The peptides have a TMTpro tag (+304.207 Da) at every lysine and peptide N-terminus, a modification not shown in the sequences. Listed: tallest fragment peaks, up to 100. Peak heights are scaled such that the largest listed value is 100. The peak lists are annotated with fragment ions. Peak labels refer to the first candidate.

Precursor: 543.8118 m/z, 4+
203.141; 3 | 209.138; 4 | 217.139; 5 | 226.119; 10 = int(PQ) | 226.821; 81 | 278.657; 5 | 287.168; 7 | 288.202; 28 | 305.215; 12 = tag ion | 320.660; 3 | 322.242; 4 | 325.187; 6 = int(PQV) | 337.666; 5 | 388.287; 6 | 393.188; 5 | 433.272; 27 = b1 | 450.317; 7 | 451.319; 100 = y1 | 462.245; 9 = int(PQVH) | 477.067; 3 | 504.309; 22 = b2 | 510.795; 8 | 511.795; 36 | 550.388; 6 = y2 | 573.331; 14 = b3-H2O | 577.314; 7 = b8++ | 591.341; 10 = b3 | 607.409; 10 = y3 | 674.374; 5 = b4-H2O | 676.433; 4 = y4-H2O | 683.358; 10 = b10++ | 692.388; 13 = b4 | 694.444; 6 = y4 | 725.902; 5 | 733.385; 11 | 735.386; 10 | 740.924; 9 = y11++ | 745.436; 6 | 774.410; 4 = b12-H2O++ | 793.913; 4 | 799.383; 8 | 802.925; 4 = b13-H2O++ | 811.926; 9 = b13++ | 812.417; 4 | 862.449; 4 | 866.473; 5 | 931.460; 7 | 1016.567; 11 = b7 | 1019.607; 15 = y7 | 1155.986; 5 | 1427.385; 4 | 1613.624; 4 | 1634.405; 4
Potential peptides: {"QASTPQVHPDLSGVK": "99%"}
PTMs: only the fixed ones
Calculated mass: 2171.2196 Da
Error: -0.7 ppm
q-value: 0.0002

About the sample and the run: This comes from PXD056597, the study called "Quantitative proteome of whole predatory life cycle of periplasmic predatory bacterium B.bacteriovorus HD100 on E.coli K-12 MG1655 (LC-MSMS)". Sample origin: Bdellovibrio bacteriovorus HD100. Recorded for this sample: strain: HD100 and K-12 MG1655; material: cell pellet; genotype: wild type; medium: Ca/HEPES buffer. Proteolysis was carried out with trypsin. The experiment used Orbitrap Fusion Lumos as its mass spectrometer.